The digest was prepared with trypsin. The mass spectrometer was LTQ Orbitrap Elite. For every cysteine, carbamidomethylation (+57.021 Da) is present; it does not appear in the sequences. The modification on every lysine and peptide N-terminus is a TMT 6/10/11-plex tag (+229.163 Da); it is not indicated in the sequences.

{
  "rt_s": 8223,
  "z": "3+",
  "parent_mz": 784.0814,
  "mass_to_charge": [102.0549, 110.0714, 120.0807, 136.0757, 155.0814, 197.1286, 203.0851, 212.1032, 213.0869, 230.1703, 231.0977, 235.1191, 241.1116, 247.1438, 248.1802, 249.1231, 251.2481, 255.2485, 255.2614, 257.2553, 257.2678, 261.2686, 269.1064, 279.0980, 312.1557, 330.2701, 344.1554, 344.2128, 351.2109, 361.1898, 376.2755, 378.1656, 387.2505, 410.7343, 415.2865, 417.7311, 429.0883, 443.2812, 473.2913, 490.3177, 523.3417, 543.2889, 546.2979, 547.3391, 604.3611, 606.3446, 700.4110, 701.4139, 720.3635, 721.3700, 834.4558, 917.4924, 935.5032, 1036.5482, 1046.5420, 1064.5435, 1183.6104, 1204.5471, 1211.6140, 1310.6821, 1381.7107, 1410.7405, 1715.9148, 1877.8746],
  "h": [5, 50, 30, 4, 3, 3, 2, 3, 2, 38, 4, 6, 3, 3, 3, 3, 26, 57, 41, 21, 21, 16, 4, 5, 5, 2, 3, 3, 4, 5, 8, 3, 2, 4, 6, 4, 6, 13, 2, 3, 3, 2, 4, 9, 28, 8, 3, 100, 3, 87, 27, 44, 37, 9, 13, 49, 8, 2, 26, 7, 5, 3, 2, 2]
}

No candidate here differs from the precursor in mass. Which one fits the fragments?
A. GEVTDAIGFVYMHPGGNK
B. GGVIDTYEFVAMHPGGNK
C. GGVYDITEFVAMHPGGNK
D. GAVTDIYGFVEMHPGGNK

Option C: GGVYDITEFVAMHPGGNK. Matched b and y ions stand at 7 for A, 13 for B, 16 for C and 7 for D.

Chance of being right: 99%
Assigned peaks:
102.05	immonium E
110.07	immonium H
120.08	immonium F
136.08	immonium Y
155.08	PG internal
203.09	AM internal
212.10	PGG internal
213.09	TE-H2O internal
230.17	whole tag
231.10	TE internal
235.12	HP internal
241.11	MH-CO internal
247.14	FV internal
269.11	MH internal
279.10	YD internal
344.21	b2
351.21	y5 2+
376.28	y1
378.17	VYD internal
415.29	a3
443.28	b3
473.29	y2-NH3
490.32	y2
547.34	y3
604.36	y4
606.34	b4
701.41	y5
721.37	b5
834.46	b6
917.49	b7-H2O
935.50	b7
1036.55	a8
1046.54	b8-H2O
1064.54	b8
1211.61	b9
1310.68	b10
1381.71	b11